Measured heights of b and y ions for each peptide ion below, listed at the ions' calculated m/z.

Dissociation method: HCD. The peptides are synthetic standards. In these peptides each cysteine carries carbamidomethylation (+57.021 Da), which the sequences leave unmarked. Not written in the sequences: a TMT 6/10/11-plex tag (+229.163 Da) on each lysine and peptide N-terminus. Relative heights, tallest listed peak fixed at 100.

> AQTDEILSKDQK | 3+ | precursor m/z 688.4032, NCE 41
301.21 77 b1
376.28 85 y1
429.27 50 b2
488.81 12 y4++
504.33 99 y2
532.33 10 y5++
588.87 10 y6++
619.36 34 y3
645.34 97 b4
709.93 14 y8++
767.45 11 y9++
774.38 100 b5
780.44 24 b10++
844.47 9 b11++
882.00 12 y11++
887.47 52 b6
1000.55 29 b7
1063.65 25 y5
1087.58 13 b8
1176.74 13 y6

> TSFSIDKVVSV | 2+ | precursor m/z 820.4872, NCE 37
331.22 29 b1
418.25 20 b2
538.33 2 y8++
565.32 17 b3
619.36 78 b7++
652.35 23 b4
668.90 100 b8++
718.43 66 b9++
760.51 41 y5
761.95 27 b10++
765.43 13 b5
875.54 13 y6
880.46 63 b6
988.62 5 y7
1075.66 10 y8
1222.72 3 y9
1309.76 11 y10
1336.79 2 b8

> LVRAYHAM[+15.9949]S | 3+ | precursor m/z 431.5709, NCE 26
106.05 2 y1
253.09 7 y2
299.72 1 b3++
324.12 2 y3
416.77 5 b5++
485.30 100 b6++
520.81 61 b7++
594.33 5 b8++